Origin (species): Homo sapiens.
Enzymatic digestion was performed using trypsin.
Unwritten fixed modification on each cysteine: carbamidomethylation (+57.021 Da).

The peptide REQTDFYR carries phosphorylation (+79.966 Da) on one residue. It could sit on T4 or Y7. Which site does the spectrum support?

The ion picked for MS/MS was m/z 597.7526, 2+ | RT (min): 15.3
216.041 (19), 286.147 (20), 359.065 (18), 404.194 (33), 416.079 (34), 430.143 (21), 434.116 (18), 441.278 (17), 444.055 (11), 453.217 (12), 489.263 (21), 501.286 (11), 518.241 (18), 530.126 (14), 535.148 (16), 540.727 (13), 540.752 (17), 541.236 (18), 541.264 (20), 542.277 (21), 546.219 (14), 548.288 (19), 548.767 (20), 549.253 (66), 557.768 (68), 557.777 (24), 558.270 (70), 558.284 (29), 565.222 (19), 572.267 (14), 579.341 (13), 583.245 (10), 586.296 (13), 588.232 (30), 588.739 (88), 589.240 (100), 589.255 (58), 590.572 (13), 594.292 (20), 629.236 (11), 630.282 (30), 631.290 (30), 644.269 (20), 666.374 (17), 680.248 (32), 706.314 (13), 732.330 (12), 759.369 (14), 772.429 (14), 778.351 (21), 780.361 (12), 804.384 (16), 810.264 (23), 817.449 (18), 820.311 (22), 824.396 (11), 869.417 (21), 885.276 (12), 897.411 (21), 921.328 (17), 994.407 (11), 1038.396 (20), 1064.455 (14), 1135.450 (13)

The modified site is Y7, giving REQTDFY[+79.9663]R. The evidence from y3 at 565.222, b5 at 630.282 and y4 at 680.248 fits Y7 and not T4.

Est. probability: 95%
What each peak is: 565.222: y3 | 680.248: y4 | 1038.396: y7 | 286.147: b2 | 630.282: b5 | 548.767: p-H3PO4²⁺ | 588.739: p-H2O²⁺ | 589.240: p-NH3²⁺ | 216.041: imm(Y(ph))